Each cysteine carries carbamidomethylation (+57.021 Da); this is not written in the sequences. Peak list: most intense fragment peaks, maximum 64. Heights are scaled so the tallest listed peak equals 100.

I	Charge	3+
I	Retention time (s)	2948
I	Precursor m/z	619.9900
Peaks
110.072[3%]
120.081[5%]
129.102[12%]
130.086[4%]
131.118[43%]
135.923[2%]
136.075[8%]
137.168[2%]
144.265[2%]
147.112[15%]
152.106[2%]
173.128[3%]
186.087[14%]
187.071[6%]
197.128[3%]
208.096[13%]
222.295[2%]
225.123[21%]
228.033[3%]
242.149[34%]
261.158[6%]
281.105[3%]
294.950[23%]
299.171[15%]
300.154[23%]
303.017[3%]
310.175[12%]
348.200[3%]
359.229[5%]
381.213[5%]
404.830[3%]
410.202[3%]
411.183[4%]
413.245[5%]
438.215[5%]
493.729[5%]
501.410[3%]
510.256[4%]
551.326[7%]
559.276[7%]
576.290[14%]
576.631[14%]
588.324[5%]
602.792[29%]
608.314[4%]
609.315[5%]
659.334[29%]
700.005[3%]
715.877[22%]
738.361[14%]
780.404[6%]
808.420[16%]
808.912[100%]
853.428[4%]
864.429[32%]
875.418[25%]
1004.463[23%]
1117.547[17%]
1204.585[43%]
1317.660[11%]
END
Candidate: LQGQ[Deamidated]LLSIEHEVEAYK 99%
Modifications: deamidation on Q4
Precursor error: -2.1 ppm
Backbone bonds with an ion: 14 of 15
Source protein: Dynamin-3 (DNM3, Q9UQ16)
Observed mass: 1856.948 Da
Order not fixed by the main ion series: L1-Q2
Marked peaks:
110.07	immonium H
129.10	y(1)-H2O
130.09	y(1)-NH3
136.08	immonium Y
147.11	y(1)
186.09	internal-QG
187.07	internal-GQ[Deamidated]
225.12	b(2)-NH3
242.15	b(2)
299.17	b(3)
300.15	internal-GQ[Deamidated]L
310.18	y(2)
381.21	y(3)
410.20	b(4)-H2O
411.18	b(4)-NH3
438.22	y(7) 2+
493.73	y(8)-H2O 2+
510.26	y(4)
559.28	y(9) 2+
602.79	y(10) 2+
609.32	y(5)
659.33	y(11) 2+
715.88	y(12) 2+
738.36	y(6)
780.40	y(13) 2+
808.91	y(14) 2+
864.43	y(15)-NH3 2+
875.42	y(7)
1004.46	y(8)
1117.55	y(9)
1204.59	y(10)
1317.66	y(11)

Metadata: The sample derives from Homo sapiens. Proteolysis was carried out with trypsin. Frag. method: HCD.